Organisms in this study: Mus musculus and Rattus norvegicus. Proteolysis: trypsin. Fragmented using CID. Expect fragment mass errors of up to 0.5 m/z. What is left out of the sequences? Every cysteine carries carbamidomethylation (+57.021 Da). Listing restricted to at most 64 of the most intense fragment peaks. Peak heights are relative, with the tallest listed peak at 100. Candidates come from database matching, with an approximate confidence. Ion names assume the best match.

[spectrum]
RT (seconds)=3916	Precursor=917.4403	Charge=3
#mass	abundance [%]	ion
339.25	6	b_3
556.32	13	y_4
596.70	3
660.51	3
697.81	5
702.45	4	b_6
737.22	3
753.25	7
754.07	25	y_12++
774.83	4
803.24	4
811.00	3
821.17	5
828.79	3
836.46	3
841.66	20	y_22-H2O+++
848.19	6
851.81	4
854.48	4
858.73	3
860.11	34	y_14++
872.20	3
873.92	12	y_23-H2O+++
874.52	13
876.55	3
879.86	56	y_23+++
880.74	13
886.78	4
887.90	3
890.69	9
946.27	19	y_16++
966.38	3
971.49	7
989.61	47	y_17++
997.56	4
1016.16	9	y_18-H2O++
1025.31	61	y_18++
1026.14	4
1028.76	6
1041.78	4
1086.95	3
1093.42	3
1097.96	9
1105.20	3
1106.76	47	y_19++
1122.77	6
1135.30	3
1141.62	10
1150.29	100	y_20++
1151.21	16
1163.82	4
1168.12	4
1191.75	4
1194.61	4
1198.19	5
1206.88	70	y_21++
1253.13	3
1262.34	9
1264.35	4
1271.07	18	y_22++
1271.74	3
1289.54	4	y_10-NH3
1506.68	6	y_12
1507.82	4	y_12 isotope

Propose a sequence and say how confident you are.
IPQISYASTAPDLSDNSRYDFFSR - confident